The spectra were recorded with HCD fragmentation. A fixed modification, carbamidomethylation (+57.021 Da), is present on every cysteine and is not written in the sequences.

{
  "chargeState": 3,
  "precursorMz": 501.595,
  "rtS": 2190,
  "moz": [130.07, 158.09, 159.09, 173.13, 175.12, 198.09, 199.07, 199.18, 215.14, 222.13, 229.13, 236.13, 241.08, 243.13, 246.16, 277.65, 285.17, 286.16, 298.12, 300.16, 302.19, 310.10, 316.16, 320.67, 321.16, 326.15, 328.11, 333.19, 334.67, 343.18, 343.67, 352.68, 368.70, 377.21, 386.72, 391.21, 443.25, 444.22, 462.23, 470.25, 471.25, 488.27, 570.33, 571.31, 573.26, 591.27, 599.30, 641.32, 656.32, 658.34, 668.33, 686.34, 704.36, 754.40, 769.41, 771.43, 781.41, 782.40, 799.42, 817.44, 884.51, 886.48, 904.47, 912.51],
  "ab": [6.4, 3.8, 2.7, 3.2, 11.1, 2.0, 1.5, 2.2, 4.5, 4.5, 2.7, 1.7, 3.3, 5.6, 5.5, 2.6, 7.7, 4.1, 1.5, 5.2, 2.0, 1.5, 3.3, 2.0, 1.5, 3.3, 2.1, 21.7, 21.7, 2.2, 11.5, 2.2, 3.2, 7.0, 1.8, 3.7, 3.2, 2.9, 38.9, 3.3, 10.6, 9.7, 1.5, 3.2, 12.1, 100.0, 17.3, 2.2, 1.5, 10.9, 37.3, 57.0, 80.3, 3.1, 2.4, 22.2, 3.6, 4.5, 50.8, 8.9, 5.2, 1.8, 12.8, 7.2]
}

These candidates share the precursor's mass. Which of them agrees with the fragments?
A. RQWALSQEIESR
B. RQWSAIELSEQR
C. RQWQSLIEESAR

Answer: C (RQWQSLIEESAR).

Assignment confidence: firm
Fragment matches: y5 at 591.27, y6 at 704.36, b5 at 686.34, b6 at 799.42, y4 at 462.23, b5-H2O at 668.33, a6 at 771.43, b5-H2O 2+ at 334.67, y3 at 333.19, b4 at 599.30, y8 at 904.47, y5-H2O at 573.26, b5 2+ at 343.67, y1 at 175.12, a5 at 658.34, b3 at 471.25, y7 at 817.44, b2 at 285.17, b7 at 912.51, int(IE) at 243.13, y2 at 246.16, b4 2+ at 300.16, a7 at 884.51, int(IE-CO) at 215.14, b6-NH3 at 782.40, y1-NH3 at 158.09, b6-H2O 2+ at 391.21, b6-H2O at 781.41, y3-NH3 at 316.16, a3 at 443.25, a4 at 571.31, y4-H2O at 444.22, immonium W at 159.09, y2-NH3 at 229.13, y6 2+ at 352.68, b3 2+ at 236.13, b11-NH3 2+ at 656.32